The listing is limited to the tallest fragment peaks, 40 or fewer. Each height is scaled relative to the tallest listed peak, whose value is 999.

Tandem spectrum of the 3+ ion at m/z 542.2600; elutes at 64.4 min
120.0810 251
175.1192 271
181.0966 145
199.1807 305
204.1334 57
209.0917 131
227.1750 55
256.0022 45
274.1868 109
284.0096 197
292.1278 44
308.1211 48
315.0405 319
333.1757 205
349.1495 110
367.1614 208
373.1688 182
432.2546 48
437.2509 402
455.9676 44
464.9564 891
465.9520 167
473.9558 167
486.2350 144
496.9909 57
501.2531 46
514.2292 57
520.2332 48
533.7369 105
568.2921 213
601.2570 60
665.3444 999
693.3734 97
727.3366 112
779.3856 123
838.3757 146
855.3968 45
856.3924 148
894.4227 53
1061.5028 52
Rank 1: EPTGFSLNNPMYVR
Probability: 0.90
PTMs: none
Chemical formula: C72H109N19O22S
Theoretical neutral mass: 1623.7715 Da
Precursor mass error: -8.2 ppm
Bond coverage: 6 of 13
From protein: Stabilizer of axonemal microtubules 4 (SAXO4, Q7Z5V6)
Residues: 317-330
Measured neutral mass: 1623.758 Da
Annotated peaks: y1 (175.12); y2 (274.19); y3 (437.25); y4 (568.29); y5 (665.34); y5++ (333.18); y6 (779.39); b2-H2O (209.09); b4-H2O (367.16); b5-H2O (514.23); b6-H2O (601.26); int(GFS) (292.13); F immonium (120.08)

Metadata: The sample derives from Homo sapiens. Proteins were subjected to digestion with trypsin. Fragmentation method: HCD.